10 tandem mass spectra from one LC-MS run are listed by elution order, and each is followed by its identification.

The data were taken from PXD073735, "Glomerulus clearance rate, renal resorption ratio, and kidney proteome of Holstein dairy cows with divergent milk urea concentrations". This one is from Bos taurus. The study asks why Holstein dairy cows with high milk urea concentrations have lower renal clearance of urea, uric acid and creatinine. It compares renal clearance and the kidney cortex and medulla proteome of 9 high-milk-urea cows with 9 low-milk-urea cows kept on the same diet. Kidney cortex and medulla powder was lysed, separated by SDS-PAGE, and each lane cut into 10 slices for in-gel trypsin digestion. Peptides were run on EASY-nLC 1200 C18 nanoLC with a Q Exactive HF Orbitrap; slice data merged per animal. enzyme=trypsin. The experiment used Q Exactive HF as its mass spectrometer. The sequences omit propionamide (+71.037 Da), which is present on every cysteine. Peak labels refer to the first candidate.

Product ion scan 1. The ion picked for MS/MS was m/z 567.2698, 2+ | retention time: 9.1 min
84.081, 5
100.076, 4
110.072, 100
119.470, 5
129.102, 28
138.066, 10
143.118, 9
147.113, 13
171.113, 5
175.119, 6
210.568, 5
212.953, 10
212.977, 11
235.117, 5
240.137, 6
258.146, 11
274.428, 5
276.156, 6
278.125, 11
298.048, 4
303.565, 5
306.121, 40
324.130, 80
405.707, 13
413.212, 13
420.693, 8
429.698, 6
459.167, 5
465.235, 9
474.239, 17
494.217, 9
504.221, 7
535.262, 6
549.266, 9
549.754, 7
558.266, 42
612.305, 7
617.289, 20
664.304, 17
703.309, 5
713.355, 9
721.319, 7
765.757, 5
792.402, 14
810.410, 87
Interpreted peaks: 84.081 = K-17 immonium; 110.072 = H immonium; 129.102 = y1-18; 147.113 = y1; 235.117 = int HP; 258.146 = y2-18; 276.156 = y2; 306.121 = b3-18; 324.130 = b3; 405.707 = y7^2+; 413.212 = y3; 420.693 = b8-18^2+; 429.698 = b8^2+; 465.235 = y8-18^2+; 474.239 = y8^2+; 494.217 = b9^2+; 504.221 = b5-18; 535.262 = int PTAQH; 558.266 = prec-18^2+; 612.305 = y5; 664.304 = int PTAQHE; 703.309 = b7-18; 713.355 = y6; 721.319 = b7; 792.402 = y7-18; 810.410 = y7
Putative peptide: EGHPTAQHEK
Assignment confidence: almost certain
Backbone bonds with an ion: 7 of 9; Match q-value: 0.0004; Observed mass: 1132.525 Da

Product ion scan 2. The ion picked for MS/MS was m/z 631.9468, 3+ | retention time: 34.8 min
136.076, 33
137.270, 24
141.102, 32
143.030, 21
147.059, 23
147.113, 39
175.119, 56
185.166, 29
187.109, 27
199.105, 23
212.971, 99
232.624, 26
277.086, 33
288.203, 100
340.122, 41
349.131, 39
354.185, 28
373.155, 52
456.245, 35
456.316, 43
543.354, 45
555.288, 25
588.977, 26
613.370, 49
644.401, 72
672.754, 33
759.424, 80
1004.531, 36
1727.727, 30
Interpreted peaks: 136.076 = Y immonium; 147.113 = y1; 277.086 = b2; 456.316 = y4; 543.354 = y5; 644.401 = y6; 759.424 = y7; 1004.531 = y10
Putative peptide: M(+15.99)ESYCTSGSTDTSPVIK as its M+1 isotope
Assignment confidence: highly likely
Backbone bonds with an ion: 7 of 16; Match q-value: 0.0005; Observed mass: 1892.819 Da (M+1 peak)

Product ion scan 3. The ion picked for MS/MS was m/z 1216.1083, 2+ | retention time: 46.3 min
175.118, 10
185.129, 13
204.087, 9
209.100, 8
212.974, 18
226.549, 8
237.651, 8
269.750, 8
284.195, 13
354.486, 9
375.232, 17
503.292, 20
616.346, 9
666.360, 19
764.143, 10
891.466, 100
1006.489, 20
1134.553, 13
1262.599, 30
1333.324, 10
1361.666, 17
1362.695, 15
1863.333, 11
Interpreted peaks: 175.118 = y1; 185.129 = b2; 284.195 = b3; 375.232 = y3; 503.292 = y4; 666.360 = y5; 891.466 = y7; 1006.489 = y8; 1134.553 = y9; 1262.599 = y10; 1361.666 = y11
Putative peptide: ALVVNQDNSQVQQDPQYQSLR as its M+1 isotope
Assignment confidence: highly likely
Backbone bonds with an ion: 11 of 20; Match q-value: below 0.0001; Observed mass: 2430.202 Da (M+1 peak)

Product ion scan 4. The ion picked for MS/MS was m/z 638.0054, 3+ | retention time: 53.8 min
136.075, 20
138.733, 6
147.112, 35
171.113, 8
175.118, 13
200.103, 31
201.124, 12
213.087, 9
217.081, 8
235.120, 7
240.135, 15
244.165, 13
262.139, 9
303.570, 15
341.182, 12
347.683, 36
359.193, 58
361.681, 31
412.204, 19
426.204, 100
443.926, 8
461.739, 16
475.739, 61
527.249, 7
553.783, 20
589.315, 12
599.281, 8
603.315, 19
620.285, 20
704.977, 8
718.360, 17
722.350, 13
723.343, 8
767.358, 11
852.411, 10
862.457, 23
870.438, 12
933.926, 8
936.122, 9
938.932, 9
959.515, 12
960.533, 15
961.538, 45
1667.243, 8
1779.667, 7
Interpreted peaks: 147.112 = y1; 201.124 = int TV; 213.087 = int PD; 262.139 = y2; 341.182 = y3-18; 359.193 = y3; 361.681 = b6^2+; 426.204 = b7^2+; 475.739 = b8^2+; 553.783 = b10^2+; 603.315 = b11^2+; 718.360 = b13-18^2+; 722.350 = b6; 862.457 = y8; 961.538 = y9
Putative peptide: LREEGHEVVGVFTVPDK as its M+1 isotope
Assignment confidence: almost certain
Backbone bonds with an ion: 9 of 16; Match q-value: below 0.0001; Observed mass: 1910.994 Da (M+1 peak)

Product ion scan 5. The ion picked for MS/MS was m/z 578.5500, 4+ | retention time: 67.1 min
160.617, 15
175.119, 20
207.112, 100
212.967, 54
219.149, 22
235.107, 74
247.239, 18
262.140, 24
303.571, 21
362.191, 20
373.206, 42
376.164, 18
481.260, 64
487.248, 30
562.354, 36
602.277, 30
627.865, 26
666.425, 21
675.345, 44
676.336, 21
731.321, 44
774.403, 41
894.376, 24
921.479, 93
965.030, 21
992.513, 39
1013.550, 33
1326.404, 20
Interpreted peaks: 373.206 = y3; 487.248 = y4; 562.354 = b10^2+; 602.277 = y5; 627.865 = b11^2+; 731.321 = y6; 894.376 = y7
Putative peptide: IKPTRPIGLFMYYEN(+0.98)NPEK
Assignment confidence: highly likely
Not ruled out: IKPTRPIGLFMYYENN(+0.98)PEK - less likely
Backbone bonds with an ion: 7 of 18; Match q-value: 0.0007; Observed mass: 2310.171 Da

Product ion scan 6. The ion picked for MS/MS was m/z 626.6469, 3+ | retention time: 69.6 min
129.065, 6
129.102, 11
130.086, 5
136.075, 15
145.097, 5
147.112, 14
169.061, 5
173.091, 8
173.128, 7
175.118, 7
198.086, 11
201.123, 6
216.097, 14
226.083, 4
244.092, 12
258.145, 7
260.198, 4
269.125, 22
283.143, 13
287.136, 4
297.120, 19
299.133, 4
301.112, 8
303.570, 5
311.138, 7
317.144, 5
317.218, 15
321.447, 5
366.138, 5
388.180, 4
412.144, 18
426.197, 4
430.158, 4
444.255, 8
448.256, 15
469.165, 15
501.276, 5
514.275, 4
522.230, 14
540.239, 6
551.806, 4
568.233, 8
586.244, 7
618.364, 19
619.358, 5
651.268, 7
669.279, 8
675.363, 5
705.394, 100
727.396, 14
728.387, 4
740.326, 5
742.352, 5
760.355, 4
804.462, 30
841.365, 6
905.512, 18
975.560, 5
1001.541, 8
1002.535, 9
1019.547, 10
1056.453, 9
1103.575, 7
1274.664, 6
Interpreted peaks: 129.065 = int GA; 129.102 = y1-18; 130.086 = y1-17; 145.097 = int TA-28; 147.112 = y1; 169.061 = b2-18; 173.091 = int TA; 173.128 = int VT-28; 201.123 = int VT; 216.097 = a3; 226.083 = b3-18; 244.092 = b3; 258.145 = int GVT; 260.198 = y2; 269.125 = int ATN-18; 287.136 = int ATN; 297.120 = b4-18; 299.133 = int TNT-18; 301.112 = int GGAN(+0.98); 317.144 = int TNT; 317.218 = y3; 388.180 = int TATN; 412.144 = b5-18; 430.158 = b5; 444.255 = y9-18^2+; 448.256 = y4; 469.165 = b6-18; 501.276 = y10-18^2+; 551.806 = y11-18^2+; 568.233 = b7-18; 586.244 = b7; 618.364 = y6; 669.279 = b8-18; 705.394 = y7; 740.326 = b9-18; 804.462 = y8; 841.365 = b10-18; 905.512 = y9; 1001.541 = y10-18; 1002.535 = y10-17; 1019.547 = y10; 1056.453 = b12-18; 1103.575 = y11-17; 1274.664 = y13-18
Putative peptide: EGGAN(+0.98)GVTATNTVSGLMGLK
Assignment confidence: highly likely
Backbone bonds with an ion: 12 of 19; Observed mass: 1876.919 Da

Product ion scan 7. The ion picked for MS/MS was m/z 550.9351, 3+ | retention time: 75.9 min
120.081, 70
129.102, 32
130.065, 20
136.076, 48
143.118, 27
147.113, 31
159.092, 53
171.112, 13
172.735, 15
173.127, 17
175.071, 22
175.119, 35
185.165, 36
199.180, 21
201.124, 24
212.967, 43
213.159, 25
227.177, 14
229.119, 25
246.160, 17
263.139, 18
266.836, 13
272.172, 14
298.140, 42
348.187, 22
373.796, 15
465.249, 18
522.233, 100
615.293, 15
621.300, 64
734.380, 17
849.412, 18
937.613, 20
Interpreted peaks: 129.102 = y1-18; 147.113 = y1; 159.092 = W immonium; 175.071 = a2; 298.140 = b3-18; 348.187 = y3; 522.233 = y4; 615.293 = b6; 621.300 = y5; 734.380 = y6; 849.412 = y7
Putative peptide: DSIVAEWDLVCNSK as its M+1 isotope
Assignment confidence: almost certain
Backbone bonds with an ion: 7 of 13; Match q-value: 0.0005; Observed mass: 1649.783 Da (M+1 peak)

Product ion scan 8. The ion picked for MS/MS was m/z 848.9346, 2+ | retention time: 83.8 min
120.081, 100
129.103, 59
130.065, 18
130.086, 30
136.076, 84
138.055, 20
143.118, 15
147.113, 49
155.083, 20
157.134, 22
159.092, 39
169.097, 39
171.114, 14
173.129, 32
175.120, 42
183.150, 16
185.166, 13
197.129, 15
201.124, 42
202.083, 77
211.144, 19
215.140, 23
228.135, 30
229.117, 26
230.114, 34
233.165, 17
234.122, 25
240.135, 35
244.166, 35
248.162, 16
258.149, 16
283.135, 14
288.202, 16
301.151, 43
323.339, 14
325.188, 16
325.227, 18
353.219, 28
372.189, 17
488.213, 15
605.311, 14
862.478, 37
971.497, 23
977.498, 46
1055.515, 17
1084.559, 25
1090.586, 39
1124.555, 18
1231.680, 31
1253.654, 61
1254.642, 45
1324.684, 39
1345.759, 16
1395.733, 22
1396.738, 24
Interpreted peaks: 120.081 = F immonium; 136.076 = Y immonium; 175.120 = y1; 202.083 = b2; 283.135 = b3-18; 288.202 = y2; 301.151 = b3; 372.189 = b4; 862.478 = y7; 977.498 = y8; 1090.586 = y9; 1253.654 = y10; 1324.684 = y11; 1395.733 = y12; 1396.738 = y12 13C
Putative peptide: SNVAAYLDNLEAFLR as its M+1 isotope
Assignment confidence: almost certain
Backbone bonds with an ion: 9 of 14; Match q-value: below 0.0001; Observed mass: 1695.855 Da (M+1 peak)

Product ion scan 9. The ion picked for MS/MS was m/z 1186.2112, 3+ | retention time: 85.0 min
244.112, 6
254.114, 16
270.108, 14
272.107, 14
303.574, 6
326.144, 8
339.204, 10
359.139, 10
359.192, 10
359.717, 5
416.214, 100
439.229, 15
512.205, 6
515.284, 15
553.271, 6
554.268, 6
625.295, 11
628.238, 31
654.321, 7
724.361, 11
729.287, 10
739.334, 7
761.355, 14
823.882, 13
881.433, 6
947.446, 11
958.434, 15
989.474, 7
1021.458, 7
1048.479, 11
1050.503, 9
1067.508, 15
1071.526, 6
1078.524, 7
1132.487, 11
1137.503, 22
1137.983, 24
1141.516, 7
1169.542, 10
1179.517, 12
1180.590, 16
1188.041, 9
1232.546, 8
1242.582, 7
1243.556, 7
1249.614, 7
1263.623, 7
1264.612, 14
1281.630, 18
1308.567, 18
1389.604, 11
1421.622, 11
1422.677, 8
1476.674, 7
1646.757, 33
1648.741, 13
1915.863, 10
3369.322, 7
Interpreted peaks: 244.112 = int PC-28; 270.108 = int PGD; 272.107 = int PC; 326.144 = int PNN; 339.204 = int PGAI; 359.139 = int PCS; 416.214 = y4; 439.229 = int PNNI; 512.205 = b5; 515.284 = y5; 625.295 = b6; 628.238 = int PCSPGD; 724.361 = b7; 761.355 = y7; 823.882 = y15^2+; 947.446 = y8; 958.434 = y18^2+; 1048.479 = y9; 1067.508 = b10; 1137.503 = y21^2+; 1179.517 = y10; 1180.590 = b11; 1188.041 = y22^2+; 1263.623 = b12-18; 1264.612 = b12-17; 1281.630 = b12; 1308.567 = y11; 1646.757 = y15; 1915.863 = y18
Putative peptide: ADPNNIVDDLLTPCSPGDPGAIEMTWMDVPGDK as its M+2 isotope
Assignment confidence: almost certain
Backbone bonds with an ion: 15 of 32; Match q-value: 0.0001; Observed mass: 3555.612 Da (M+2 peak)

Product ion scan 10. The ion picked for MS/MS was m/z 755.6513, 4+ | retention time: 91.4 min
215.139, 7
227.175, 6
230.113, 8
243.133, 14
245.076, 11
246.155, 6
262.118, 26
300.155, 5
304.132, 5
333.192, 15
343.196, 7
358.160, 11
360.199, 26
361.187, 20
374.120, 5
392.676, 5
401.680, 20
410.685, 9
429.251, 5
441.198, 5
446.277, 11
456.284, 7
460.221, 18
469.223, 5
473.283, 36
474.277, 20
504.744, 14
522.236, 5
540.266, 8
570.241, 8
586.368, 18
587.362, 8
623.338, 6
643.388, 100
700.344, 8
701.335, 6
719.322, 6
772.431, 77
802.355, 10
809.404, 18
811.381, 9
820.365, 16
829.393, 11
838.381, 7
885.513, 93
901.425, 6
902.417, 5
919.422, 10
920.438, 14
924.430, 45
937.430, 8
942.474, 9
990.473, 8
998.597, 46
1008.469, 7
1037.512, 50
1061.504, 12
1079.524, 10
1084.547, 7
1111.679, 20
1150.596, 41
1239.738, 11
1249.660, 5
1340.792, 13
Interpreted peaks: 215.139 = int LT; 227.175 = int LI; 230.113 = int TQ; 243.133 = int LE; 245.076 = int ED; 246.155 = y2; 262.118 = int FN; 300.155 = int LEG; 304.132 = b3; 343.196 = int LTQ; 358.160 = int LED; 360.199 = y3; 374.120 = int EDE; 456.284 = int LTQL; 473.283 = y4; 522.236 = b5; 586.368 = y5; 643.388 = y6; 719.322 = b7-18; 772.431 = y7; 820.365 = b8-18; 838.381 = b8; 885.513 = y8; 919.422 = b9-18; 990.473 = b10-18; 998.597 = y9; 1008.469 = b10; 1061.504 = b11-18; 1079.524 = b11; 1111.679 = y10; 1239.738 = y11; 1340.792 = y12
Putative peptide: MATAFNTTVAALEDELTQLILEGLINAR as its M+1 isotope
Assignment confidence: almost certain
Backbone bonds with an ion: 16 of 27; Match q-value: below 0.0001; Observed mass: 3018.576 Da (M+1 peak)